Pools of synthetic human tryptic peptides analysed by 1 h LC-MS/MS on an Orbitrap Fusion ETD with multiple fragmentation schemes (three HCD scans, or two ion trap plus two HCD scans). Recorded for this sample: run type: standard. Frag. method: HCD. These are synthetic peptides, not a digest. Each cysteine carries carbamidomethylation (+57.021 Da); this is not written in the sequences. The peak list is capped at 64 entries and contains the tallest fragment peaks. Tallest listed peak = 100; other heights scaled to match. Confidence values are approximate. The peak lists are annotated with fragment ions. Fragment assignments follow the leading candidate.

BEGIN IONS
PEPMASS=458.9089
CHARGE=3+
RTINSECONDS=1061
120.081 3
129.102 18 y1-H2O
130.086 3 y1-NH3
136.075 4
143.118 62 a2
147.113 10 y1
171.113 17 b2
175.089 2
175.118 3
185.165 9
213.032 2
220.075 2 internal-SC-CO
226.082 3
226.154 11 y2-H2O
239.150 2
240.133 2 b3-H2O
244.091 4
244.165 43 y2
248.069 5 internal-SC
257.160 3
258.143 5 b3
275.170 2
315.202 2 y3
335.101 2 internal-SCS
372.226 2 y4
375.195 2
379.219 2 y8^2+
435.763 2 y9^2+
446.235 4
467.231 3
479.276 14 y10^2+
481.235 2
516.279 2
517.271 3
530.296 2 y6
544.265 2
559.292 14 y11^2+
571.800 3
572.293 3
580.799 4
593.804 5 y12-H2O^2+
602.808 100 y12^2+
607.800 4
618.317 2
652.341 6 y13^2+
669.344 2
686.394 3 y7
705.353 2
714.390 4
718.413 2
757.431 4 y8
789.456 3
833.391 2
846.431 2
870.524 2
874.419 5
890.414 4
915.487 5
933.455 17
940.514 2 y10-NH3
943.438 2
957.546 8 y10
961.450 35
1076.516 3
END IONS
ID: AVSCSLARGTGAPK
Est. probability: 99%
Mods: only the fixed ones
Elemental formula: C56H99N19O19S
Theoretical neutral mass: 1373.7085 Da
Precursor mass error: -2.7 ppm
Bonds covered: 12 of 13
Residues the ladder does not order: G9-T10